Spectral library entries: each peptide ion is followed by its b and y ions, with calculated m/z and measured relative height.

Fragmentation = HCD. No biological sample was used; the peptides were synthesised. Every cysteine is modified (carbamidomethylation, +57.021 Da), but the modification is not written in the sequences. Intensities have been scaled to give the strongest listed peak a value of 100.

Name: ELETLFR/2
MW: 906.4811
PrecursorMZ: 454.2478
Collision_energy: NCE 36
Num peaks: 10
175.119 75 y1
243.134 11 b2
268.663 1 y4(2+)
322.187 93 y2
372.177 1 b3
435.271 56 y3
536.319 100 y4
586.308 1 b5
665.362 81 y5
778.446 5 y6

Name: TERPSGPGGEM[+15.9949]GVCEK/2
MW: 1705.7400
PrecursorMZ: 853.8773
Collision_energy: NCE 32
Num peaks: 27
147.113 33 y1
231.098 11 b2
276.155 32 y2
387.199 67 b3
436.186 100 y3
484.725 6 b10(2+)
535.254 13 y4
558.243 8 b11(2+)
571.283 17 b5
586.754 10 b12(2+)
592.276 30 y5
628.305 17 b6
636.288 13 b13(2+)
660.782 8 y13(2+)
725.358 8 b7
738.832 26 y14(2+)
739.311 29 y6
780.825 13 b15(2+)
782.379 8 b8
839.401 12 b9
968.443 38 b10
1115.479 11 b11
1172.500 13 b12
1271.568 38 b13
1320.556 23 y13
1431.599 12 b14
1560.642 16 b15

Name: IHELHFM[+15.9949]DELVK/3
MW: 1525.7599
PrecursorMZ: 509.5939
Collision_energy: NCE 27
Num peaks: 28
147.113 46 y1
246.181 13 y2
251.150 52 b2
302.171 2 y5(2+)
315.672 16 b5(2+)
359.265 5 y3
380.193 22 b3
389.206 6 b6(2+)
449.223 23 y7(2+)
462.723 6 b7(2+)
493.277 5 b4
517.752 26 y8(2+)
520.237 16 b8(2+)
574.294 18 y9(2+)
584.758 100 b9(2+)
603.335 11 y5
638.816 81 y10(2+)
641.300 40 b10(2+)
690.834 5 b11(2+)
707.345 84 y11(2+)
750.370 12 y6
777.404 2 b6
897.439 13 y7
924.440 1 b7
1034.498 3 y8
1147.582 3 y9
1168.509 8 b9
1281.593 5 b10

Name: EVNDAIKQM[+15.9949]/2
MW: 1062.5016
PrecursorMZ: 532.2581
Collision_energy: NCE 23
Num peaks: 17
166.053 26 y1
229.118 25 b2
294.112 13 y2
343.161 5 b3
361.181 1 y6(2+)
418.203 19 y7(2+)
422.207 100 y3
458.188 6 b4
467.737 3 y8(2+)
529.225 15 b5
535.291 51 y4
606.328 28 y5
642.309 13 b6
721.355 20 y6
770.404 2 b7
835.398 56 y7
898.463 11 b8

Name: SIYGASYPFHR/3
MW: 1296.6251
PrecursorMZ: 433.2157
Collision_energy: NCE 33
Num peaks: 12
175.119 44 y1
201.123 14 b2
278.653 13 y4(2+)
312.178 7 y2
360.185 5 y5(2+)
459.246 10 y3
467.730 3 y8(2+)
556.299 100 y4
719.362 17 y5
806.394 28 y6
877.432 9 y7
934.453 25 y8

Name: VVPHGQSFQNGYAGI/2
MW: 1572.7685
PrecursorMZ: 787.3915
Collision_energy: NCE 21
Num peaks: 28
132.102 10 y1
189.123 13 y2
199.144 16 b2
260.160 35 y3
423.224 8 y4
433.256 4 b4
480.245 9 y5
547.773 4 b10(2+)
576.283 30 b11(2+)
594.288 31 y6
618.336 7 b6
657.815 72 b12(2+)
688.323 80 y13(2+)
693.333 100 b13(2+)
705.368 8 b7
721.844 50 b14(2+)
722.347 45 y7
737.857 2 y14(2+)
852.436 10 b8
869.415 3 y8
956.447 5 y9
980.495 22 b9
1094.538 13 b10
1151.559 17 b11
1314.623 37 b12
1375.639 16 y13
1385.660 5 b13
1442.681 2 b14

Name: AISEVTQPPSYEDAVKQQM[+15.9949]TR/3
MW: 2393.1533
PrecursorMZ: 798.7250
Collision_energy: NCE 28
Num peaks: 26
175.119 1 y1
185.128 5 b2
212.105 1 y3(2+)
272.160 3 b3
401.203 7 b4
489.263 1 y8(2+)
500.271 5 b5
551.261 1 y4
601.319 2 b6
679.319 1 y5
729.378 2 b7
736.346 1 y12(2+)
784.872 5 y13(2+)
807.414 2 y6
826.430 1 b8
833.399 100 y14(2+)
897.428 2 y15(2+)
906.483 1 y7
947.952 12 y16(2+)
977.520 1 y8
997.486 4 y17(2+)
1062.007 2 y18(2+)
1105.523 4 y19(2+)
1221.589 1 y10
1568.737 1 y13
1665.790 1 y14

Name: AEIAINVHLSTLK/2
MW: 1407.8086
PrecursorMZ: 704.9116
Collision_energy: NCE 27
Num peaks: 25
147.113 15 y1
201.087 50 b2
260.197 9 y2
314.171 56 b3
361.245 4 y3
385.208 70 b4
448.277 22 y4
456.269 4 y8(2+)
498.292 9 b5
512.811 24 y9(2+)
548.330 55 y10(2+)
561.361 19 y5
604.872 71 y11(2+)
669.393 9 y12(2+)
698.420 44 y6
711.404 8 b7
797.488 26 y7
848.462 9 b8
911.531 100 y8
961.547 10 b9
1024.615 71 y9
1048.579 3 b10
1095.652 83 y10
1208.736 21 y11
1262.710 7 b12

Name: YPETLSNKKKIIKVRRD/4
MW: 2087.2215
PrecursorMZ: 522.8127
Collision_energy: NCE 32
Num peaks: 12
134.045 15 y1
450.293 8 y7(2+)
495.651 13 y12(3+)
514.340 13 y8(2+)
533.346 13 y13(3+)
567.028 43 y14(3+)
578.388 11 y9(2+)
610.042 59 y15(3+)
642.393 100 y16(3+)
742.973 21 y12(2+)
850.039 7 y14(2+)
914.560 8 y15(2+)

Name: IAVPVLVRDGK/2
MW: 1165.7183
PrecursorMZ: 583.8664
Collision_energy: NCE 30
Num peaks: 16
147.113 5 y1
185.128 59 b2
204.134 7 y2
284.197 12 b3
381.250 2 b4
393.745 1 y7(2+)
442.272 100 y8(2+)
475.262 2 y4
491.806 23 y9(2+)
527.324 2 y10(2+)
574.331 7 y5
687.415 14 y6
786.483 8 y7
883.536 100 y8
963.599 2 b9
1053.641 3 y10